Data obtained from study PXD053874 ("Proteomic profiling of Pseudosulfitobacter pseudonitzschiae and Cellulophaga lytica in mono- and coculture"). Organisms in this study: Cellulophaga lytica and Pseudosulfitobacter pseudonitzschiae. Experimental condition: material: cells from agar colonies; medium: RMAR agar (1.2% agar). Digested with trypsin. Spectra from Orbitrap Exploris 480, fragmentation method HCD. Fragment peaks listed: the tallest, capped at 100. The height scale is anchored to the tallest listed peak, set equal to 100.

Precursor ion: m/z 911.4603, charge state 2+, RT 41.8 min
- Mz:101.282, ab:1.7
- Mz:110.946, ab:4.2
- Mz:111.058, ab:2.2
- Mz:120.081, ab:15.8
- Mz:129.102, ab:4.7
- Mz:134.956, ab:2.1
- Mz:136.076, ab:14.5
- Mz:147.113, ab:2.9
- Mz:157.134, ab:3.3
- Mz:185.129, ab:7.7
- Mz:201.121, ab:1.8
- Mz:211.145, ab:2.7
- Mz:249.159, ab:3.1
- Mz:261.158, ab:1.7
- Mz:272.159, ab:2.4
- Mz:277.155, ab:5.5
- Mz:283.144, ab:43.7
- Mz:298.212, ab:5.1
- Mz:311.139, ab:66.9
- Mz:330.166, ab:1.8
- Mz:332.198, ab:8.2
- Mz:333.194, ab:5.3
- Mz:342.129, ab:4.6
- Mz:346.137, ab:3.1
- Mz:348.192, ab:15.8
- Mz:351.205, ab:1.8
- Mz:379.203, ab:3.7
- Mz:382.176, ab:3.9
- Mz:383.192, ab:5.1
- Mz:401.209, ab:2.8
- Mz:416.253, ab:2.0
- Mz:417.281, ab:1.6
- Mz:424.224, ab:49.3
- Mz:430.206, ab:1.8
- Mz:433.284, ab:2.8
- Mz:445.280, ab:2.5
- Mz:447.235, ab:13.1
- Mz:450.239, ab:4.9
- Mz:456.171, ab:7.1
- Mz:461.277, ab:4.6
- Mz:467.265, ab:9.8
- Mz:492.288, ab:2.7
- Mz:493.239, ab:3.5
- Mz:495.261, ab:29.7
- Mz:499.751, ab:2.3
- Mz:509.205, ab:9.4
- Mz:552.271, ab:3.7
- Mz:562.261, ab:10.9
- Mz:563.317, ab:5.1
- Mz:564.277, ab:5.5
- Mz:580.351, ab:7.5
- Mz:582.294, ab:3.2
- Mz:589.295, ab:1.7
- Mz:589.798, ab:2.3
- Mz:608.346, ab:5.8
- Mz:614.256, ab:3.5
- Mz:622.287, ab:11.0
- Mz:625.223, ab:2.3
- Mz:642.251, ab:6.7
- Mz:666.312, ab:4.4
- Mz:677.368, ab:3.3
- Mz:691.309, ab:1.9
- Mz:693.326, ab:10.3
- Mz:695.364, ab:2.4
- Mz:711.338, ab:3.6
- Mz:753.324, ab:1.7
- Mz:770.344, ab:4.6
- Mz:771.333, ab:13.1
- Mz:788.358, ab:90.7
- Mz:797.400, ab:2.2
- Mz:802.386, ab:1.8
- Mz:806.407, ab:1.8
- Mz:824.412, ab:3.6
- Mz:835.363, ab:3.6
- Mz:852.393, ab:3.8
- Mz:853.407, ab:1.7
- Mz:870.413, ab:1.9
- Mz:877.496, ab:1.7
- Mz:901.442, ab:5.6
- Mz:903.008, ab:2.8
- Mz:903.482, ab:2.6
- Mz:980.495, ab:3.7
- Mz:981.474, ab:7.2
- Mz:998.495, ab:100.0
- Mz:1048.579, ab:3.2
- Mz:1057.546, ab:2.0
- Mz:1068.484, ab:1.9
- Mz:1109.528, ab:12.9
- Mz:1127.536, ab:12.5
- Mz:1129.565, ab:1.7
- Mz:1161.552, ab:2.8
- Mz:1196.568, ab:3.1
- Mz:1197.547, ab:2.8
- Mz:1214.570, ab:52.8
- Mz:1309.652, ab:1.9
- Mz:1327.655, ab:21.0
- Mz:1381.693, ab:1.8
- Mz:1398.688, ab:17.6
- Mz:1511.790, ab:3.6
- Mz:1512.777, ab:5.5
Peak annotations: 120.081 Imm-F; 129.102 y1-H2O+; 136.076 Imm-Y; 147.113 y1+; 157.134 LA-CO internal; 185.129 LA internal; 211.145 PL internal; 249.159 YL-CO internal; 272.159 ALS internal; 277.155 YL internal; 283.144 a2+; 298.212 LAL internal; 311.139 b2+; 330.166 LSE internal; 333.194 y2+; 342.129 PED internal; 348.192 YLA internal; 424.224 b3+; 430.206 y3-NH3+; 447.235 y3+; 456.171 PEDN internal; 461.277 YLAL internal; 467.265 a4+; 495.261 b4+; 499.751 y8++; 552.271 PLPED internal; 562.261 y4+; 564.277 y9++; 580.351 a5+; 608.346 b5+; 642.251 PEDNW internal; 666.312 PLPEDN internal; 677.368 b6-H2O+; 691.309 y5+; 770.344 y6-H2O+; 771.333 y6-NH3+; 788.358 y6+; 806.407 b7-H2O+; 824.412 b7+; 901.442 y7+; 981.474 y8-NH3+; 998.495 y8+; 1109.528 y9-H2O+; 1127.536 y9+; 1196.568 y10-H2O+; 1197.547 y10-NH3+; 1214.570 y10+; 1309.652 y11-H2O+; 1327.655 y11+; 1398.688 y12+
Candidate: FYLALSEPLPEDNWK, near certain
Modifications: none
Molecular formula: C87H124N18O25
Calculated monoisotopic mass: 1820.8985 Da